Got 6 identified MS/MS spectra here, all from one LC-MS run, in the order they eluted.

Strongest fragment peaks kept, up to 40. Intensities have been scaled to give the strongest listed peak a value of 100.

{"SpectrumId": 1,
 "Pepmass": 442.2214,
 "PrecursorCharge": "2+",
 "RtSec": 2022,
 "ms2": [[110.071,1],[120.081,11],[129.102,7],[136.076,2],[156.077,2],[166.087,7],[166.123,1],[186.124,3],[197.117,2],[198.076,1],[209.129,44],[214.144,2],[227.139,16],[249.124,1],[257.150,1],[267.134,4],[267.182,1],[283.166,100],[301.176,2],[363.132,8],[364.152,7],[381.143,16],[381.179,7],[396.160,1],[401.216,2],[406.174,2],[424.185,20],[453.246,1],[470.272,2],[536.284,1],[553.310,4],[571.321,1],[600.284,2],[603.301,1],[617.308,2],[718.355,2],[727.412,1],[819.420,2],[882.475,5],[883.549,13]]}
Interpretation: GKVNAM(+15.99)TF, fairly confident, 90%
Error: +1.5 ppm | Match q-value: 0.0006 | Precursor neutral mass: 882.428 Da | Order not fixed by the main ion series: G1-K2, V3-A5
Identified fragments: 120.081 (imm(F)); 166.087 (y1); 186.124 (b2); 249.124 (y2-H2O); 267.134 (y2); 267.182 (b3-H2O); 396.160 (y3-H2O); 453.246 (b5-NH3); 470.272 (b5); 553.310 (b6-CH4SO); 600.284 (b6-NH3); 617.308 (b6); 718.355 (b7)

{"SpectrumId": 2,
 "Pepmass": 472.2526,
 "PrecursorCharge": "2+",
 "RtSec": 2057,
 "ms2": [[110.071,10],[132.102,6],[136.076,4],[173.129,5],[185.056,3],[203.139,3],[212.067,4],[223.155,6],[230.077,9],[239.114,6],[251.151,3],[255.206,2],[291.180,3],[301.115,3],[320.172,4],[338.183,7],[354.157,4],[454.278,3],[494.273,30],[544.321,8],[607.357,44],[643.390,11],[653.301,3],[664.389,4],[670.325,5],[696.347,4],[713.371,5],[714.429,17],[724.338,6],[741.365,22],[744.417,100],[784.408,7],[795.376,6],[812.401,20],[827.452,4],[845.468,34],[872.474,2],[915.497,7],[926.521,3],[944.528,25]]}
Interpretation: DNAVRNAAL, confident, 99%
Error: +2.5 ppm | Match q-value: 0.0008 | Protein match: Cytoskeleton-associated protein 5 (CKAP5, Q14008) | Position in protein: 1379-1387 | Precursor neutral mass: 942.491 Da | Order not fixed by the main ion series: D1-N2, R5-N6
Identified fragments: 132.102 (y1); 203.139 (y2); 212.067 (b2-H2O); 230.077 (b2); 301.115 (b3); 544.321 (y5); 643.390 (y6); 653.301 (b6-NH3); 670.325 (b6); 713.371 (a7); 714.429 (y7); 724.338 (b7-NH3); 741.365 (b7); 784.408 (a8); 795.376 (b8-NH3); 812.401 (b8)
Apparently also in the isolation window: VTHIGRVY (2+), giving 338.183 (b3); 494.273 (y4); 607.357 (y5); 664.389 (b6); 744.417 (y6); 845.468 (y7)

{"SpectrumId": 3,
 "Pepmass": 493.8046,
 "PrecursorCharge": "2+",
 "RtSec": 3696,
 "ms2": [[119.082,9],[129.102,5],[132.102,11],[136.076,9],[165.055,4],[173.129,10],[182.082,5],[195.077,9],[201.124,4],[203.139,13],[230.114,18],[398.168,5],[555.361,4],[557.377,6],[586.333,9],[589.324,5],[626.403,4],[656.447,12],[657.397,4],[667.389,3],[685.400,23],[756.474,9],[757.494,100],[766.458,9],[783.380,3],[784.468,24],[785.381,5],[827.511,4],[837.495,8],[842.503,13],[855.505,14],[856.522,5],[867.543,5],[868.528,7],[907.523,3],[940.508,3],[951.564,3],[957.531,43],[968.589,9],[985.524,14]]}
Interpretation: TQTVRVVAL, confident, 99%
Error: +2.7 ppm | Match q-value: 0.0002 | Protein match: Phosphomevalonate kinase (PMVK, Q15126) | Position in protein: 126-134 | Precursor neutral mass: 985.595 Da | Order not fixed by the main ion series: T1-Q2
Identified fragments: 132.102 (y1); 173.129 (int(TV-CO)); 201.124 (int(TV)); 203.139 (y2); 230.114 (b2); 557.377 (y5); 586.333 (b5); 656.447 (y6); 667.389 (b6-H2O); 685.400 (b6); 756.474 (a7); 757.494 (y7); 766.458 (b7-H2O); 784.468 (b7); 827.511 (a8); 837.495 (b8-H2O); 855.505 (b8); 867.543 (y8-H2O); 868.528 (y8-NH3)

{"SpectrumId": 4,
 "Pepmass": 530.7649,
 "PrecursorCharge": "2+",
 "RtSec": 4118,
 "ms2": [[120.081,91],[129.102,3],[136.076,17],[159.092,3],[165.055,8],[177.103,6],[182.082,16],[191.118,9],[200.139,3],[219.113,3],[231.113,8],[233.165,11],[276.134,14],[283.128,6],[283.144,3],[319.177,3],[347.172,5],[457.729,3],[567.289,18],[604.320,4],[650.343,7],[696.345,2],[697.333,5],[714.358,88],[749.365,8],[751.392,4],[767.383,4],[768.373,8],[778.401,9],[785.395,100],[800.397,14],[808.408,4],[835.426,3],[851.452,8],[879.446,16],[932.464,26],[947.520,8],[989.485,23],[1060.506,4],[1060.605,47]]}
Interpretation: AGFAFRQTY, confident, 99%
Error: +1.4 ppm | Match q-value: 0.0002 | Protein match: Unconventional myosin-Id (MYO1D, O94832) | Position in protein: 624-632 | Precursor neutral mass: 1059.515 Da | Order not fixed by the main ion series: none
Identified fragments: 120.081 (imm(F)); 136.076 (imm(Y)); 182.082 (y1); 191.118 (int(FA-CO)); 219.113 (int(FA)); 276.134 (b3); 283.128 (y2); 319.177 (a4); 347.172 (b4); 457.729 (y7-H2O++); 567.289 (y4); 650.343 (b6); 696.345 (y5-H2O); 697.333 (y5-NH3); 714.358 (y5); 767.383 (y6-H2O); 768.373 (y6-NH3); 778.401 (b7); 785.395 (y6); 851.452 (a8); 879.446 (b8); 932.464 (y7); 989.485 (y8)

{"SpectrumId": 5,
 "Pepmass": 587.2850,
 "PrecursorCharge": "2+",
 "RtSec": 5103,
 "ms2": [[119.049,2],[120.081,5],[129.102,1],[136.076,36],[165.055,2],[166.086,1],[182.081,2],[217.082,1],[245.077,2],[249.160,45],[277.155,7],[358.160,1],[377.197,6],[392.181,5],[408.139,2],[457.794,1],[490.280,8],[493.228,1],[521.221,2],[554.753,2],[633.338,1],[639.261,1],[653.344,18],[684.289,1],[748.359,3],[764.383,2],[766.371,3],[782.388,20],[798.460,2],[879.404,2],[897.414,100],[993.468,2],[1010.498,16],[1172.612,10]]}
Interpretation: YLDEYIARM, confident, 99%
Error: +1.6 ppm | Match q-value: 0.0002 | Protein match: Tuberin (TSC2, P49815) | Position in protein: 190-198 | Precursor neutral mass: 1172.555 Da | Order not fixed by the main ion series: A7-M9
Identified fragments: 136.076 (imm(Y)); 217.082 (int(DE-CO)); 245.077 (int(DE)); 249.160 (a2); 277.155 (b2); 358.160 (int(LDE)); 377.197 (y3); 392.181 (b3); 408.139 (int(DEY)); 490.280 (y4); 493.228 (a4); 521.221 (b4); 653.344 (y5); 684.289 (b5); 764.383 (y6-H2O); 782.388 (y6); 879.404 (y7-H2O); 897.414 (y7); 993.468 (y8-NH3); 1010.498 (y8)

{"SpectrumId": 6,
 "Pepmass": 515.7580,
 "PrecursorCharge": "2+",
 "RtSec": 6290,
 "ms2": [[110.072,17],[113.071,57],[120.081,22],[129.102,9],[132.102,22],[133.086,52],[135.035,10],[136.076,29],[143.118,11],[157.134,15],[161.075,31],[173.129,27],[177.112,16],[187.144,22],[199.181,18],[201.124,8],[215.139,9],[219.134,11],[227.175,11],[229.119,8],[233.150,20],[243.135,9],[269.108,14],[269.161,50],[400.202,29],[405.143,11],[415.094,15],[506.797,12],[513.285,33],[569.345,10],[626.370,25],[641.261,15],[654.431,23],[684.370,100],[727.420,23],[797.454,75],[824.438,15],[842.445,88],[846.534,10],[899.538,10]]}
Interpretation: GMDTLIMHL, confident, 99%
Error: +2.6 ppm | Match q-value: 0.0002 | Protein match: Polypeptide N-acetylgalactosaminyltransferase 12 (GALNT12, Q8IXK2) | Position in protein: 512-520 | Precursor neutral mass: 1029.501 Da | Order not fixed by the main ion series: G1-M2
Identified fragments: 110.072 (imm(H)); 132.102 (y1); 161.075 (a2); 269.161 (y2); 400.202 (y3); 405.143 (b4); 513.285 (y4); 626.370 (y5); 727.420 (y6); 824.438 (y7-H2O); 842.445 (y7)

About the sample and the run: Organism: Homo sapiens. Experimental condition: material: primary tumor tissue (colon); clinical group: colorectal adenocarcinoma; extract: HLA class I peptides (W6/32 immunoprecipitation). Undigested sample; no protease applied. The measurements were made on Orbitrap Ascend.